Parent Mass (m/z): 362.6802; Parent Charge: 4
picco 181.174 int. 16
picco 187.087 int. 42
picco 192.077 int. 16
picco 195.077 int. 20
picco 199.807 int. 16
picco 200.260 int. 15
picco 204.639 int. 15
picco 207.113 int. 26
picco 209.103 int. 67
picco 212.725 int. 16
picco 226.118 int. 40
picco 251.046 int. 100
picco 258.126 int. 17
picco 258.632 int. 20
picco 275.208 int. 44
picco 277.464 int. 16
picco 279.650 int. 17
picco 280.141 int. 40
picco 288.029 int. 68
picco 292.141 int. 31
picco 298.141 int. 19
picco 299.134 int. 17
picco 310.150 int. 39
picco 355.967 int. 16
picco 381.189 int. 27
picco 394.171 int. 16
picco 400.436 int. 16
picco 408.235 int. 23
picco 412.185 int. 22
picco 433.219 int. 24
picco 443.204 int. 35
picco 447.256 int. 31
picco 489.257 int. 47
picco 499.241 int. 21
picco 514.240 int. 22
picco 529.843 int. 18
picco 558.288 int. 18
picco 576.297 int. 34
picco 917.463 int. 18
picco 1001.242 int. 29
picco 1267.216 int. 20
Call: TAHAYAAWEGDKK
Confidence: strong, 90%
Elemental formula: C65H94N18O20
Mass error: +1.7 ppm
Matched intensity: 27%
Bond coverage: 5 of 12
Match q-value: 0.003
Protein match: Magnesium-chelatase 38 kDa subunit (bchI, Q93SW1)
Location: 333-345
Taxon: Chlorobaculum tepidum
Order taken from the database: T1-H3, Y5-W8, G10-D11
Annotated peaks: y2+ = 275.21 | y4+ = 447.26 | y5+ = 576.30 | b3+ = 310.15 | b4+ = 381.19 | y5-H2O+ = 558.29 | y5-H2O++ = 279.65 | y5-NH3++ = 280.14 | b3-H2O+ = 292.14 | int(AHAY) = 443.20

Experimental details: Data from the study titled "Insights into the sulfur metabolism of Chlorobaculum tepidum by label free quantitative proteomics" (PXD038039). Species of origin: Chlorobaculum tepidum TLS. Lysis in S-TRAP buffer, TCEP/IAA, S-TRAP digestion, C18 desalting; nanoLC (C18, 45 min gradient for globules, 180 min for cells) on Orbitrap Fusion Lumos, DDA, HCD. Experimental condition: material: whole cell lysate; time: 40 hours post incubation. The proteins were cleaved with trypsin. The data were collected using HCD fragmentation.